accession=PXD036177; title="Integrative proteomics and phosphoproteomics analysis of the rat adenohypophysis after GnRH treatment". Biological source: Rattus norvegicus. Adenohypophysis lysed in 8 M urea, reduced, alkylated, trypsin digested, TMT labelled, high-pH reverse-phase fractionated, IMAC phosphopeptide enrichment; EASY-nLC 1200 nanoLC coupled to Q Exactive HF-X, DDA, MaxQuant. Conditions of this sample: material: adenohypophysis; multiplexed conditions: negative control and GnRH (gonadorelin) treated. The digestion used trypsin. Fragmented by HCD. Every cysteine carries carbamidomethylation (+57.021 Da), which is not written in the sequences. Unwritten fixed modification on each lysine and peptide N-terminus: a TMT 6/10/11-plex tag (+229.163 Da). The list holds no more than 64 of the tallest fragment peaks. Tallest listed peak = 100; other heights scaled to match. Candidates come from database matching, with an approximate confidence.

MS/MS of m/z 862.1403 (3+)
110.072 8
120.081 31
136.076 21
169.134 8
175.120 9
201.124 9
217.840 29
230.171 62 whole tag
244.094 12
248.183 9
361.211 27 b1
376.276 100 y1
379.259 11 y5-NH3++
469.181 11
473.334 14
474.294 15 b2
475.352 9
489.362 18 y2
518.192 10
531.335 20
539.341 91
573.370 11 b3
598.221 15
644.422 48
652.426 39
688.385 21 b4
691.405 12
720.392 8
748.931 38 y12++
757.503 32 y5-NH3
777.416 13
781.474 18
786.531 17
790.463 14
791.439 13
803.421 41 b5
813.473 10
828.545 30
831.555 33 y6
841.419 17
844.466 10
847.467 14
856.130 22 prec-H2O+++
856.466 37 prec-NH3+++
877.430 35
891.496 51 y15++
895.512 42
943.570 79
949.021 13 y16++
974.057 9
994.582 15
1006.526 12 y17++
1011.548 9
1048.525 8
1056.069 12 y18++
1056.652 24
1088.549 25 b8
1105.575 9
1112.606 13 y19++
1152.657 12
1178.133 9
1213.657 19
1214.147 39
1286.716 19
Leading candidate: MLVDDIGDVTITNDGATILK with a sodium ion in place of a proton (+21.982 Da); the site is not settled
Probability: 40%
Measured neutral mass: 2583.399 Da